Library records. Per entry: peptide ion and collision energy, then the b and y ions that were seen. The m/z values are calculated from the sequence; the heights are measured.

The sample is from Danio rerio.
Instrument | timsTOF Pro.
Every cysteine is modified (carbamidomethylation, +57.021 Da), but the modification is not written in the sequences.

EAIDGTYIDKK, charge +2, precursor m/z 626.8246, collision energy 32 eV
275.208:24 "y2"; 314.171:10 "b3"; 390.235:47 "y3"; 429.198:19 "b4"; 486.219:4 "b5"; 503.319:38 "y4"; 587.267:15 "b6"; 666.382:49 "y5";
750.330:8 "b7"; 767.430:19 "y6"; 824.451:74 "y7"; 863.415:8 "b8"; 939.478:100 "y8"; 978.441:7 "b9"; 1052.562:20 "y9"; 1123.599:9 "y10"

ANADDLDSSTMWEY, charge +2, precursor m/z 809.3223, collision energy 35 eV
257.124:12 "b3"; 311.124:60 "y2"; 372.151:56 "b4"; 487.178:47 "b5"; 497.203:59 "y3"; 600.262:100 "b6"; 628.244:35 "y4"; 715.289:24 "b7";
729.291:44 "y5"; 802.321:54 "b8"; 816.323:12 "y6"; 889.353:76 "b9"; 990.401:26 "b10"; 1121.442:12 "b11"; 1307.521:13 "b12"; 1436.563:12 "b13"

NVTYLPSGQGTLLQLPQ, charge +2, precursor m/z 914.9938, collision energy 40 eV
244.129:100 "y2"; 357.213:81 "y3"; 478.230:46 "b4"; 485.272:57 "y4"; 591.314:63 "b5"; 598.356:24 "y5"; 688.366:26 "b6"; 711.440:10 "y6";
775.398:27 "b7"; 812.488:27 "y7"; 832.420:10 "b8"; 869.509:10 "y8"; 960.479:12 "b9"; 997.568:72 "y9"; 1017.500:25 "b10"; 1118.548:12 "b11";
1231.632:23 "b12"; 1238.674:25 "y12"; 1344.716:11 "b13"; 1351.758:43 "y13"; 1472.774:27 "b14"; 1585.858:39 "b15"

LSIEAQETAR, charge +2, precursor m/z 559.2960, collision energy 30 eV
314.207:32 "b3"; 347.204:33 "y3"; 443.250:12 "b4"; 476.246:32 "y4"; 604.305:89 "y5"; 642.346:12 "b6"; 675.342:100 "y6"; 804.385:96 "y7";
917.469:28 "y8"; 1004.501:30 "y9"

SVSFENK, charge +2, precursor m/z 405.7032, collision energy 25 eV
261.156:29 "y2"; 274.140:22 "b3"; 390.198:24 "y3"; 537.267:55 "y4"; 624.299:100 "y5"; 723.367:4 "y6"

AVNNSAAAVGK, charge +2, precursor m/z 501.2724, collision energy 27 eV
204.134:50 "y2"; 285.156:77 "b3"; 303.203:64 "y3"; 374.240:100 "y4"; 399.199:60 "b4"; 445.277:76 "y5"; 486.231:29 "b5"; 516.314:98 "y6";
557.268:37 "b6"; 603.346:65 "y7"; 628.305:57 "b7"; 717.389:97 "y8"; 798.410:19 "b9"; 831.432:90 "y9"; 855.432:9 "b10"

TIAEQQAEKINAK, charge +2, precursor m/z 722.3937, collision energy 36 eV
215.139:43 "b2"; 218.150:79 "y2"; 286.176:34 "b3"; 332.193:18 "y3"; 445.277:18 "y4"; 543.277:43 "b5"; 573.372:100 "y5"; 671.336:62 "b6";
702.414:98 "y6"; 773.452:64 "y7"; 871.416:55 "b8"; 901.510:20 "y8"; 1029.569:45 "y9"; 1158.611:71 "y10"; 1229.648:16 "y11"

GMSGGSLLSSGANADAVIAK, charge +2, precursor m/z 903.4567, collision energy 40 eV
276.101:21 "b3"; 331.234:17 "y3"; 333.123:100 "b4"; 430.302:74 "y4"; 477.176:15 "b6"; 501.340:33 "y5"; 590.260:73 "b7"; 687.404:52 "y7";
703.344:30 "b8"; 790.376:48 "b9"; 801.446:67 "y8"; 872.484:38 "y9"; 877.408:59 "b10"; 929.505:32 "y10"; 1005.467:39 "b12"; 1016.537:38 "y11";
1103.569:44 "y12"; 1119.510:41 "b13"; 1216.653:20 "y13"; 1416.769:21 "y15"

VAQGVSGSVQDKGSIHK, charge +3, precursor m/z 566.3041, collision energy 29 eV
284.172:20 "y2"; 299.171:18 "b3"; 335.206:8 "y6++"; 356.193:18 "b4"; 397.256:20 "y3"; 455.261:4 "b5"; 456.749:19 "y8++"; 484.288:20 "y4";
506.283:25 "y9++"; 541.309:37 "y5"; 542.293:5 "b6"; 549.799:18 "y10++"; 578.309:50 "y11++"; 578.801:14 "b12++"; 599.315:14 "b7"; 621.826:100 "y12++";
669.404:29 "y6"; 671.360:57 "y13++"; 699.870:48 "y14++"; 763.900:37 "y15++"; 784.431:22 "y7"; 785.415:3 "b9"; 799.418:12 "y16++"; 912.490:22 "y8";
913.474:7 "b10"; 1011.558:7 "y9"; 1098.590:12 "y10"; 1155.612:13 "y11"; 1242.644:8 "y12"; 1413.733:3 "b15"

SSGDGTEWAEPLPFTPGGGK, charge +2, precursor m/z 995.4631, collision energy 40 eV
261.156:31 "y3"; 318.177:32 "y4"; 404.141:16 "b5"; 415.230:100 "y5"; 505.189:54 "b6"; 516.278:35 "y6"; 634.231:55 "b7"; 663.346:12 "y7";
760.399:28 "y8"; 820.311:78 "b8"; 891.348:15 "b9"; 970.536:49 "y10"; 1020.391:15 "b10"; 1099.578:15 "y11"; 1170.615:18 "y12"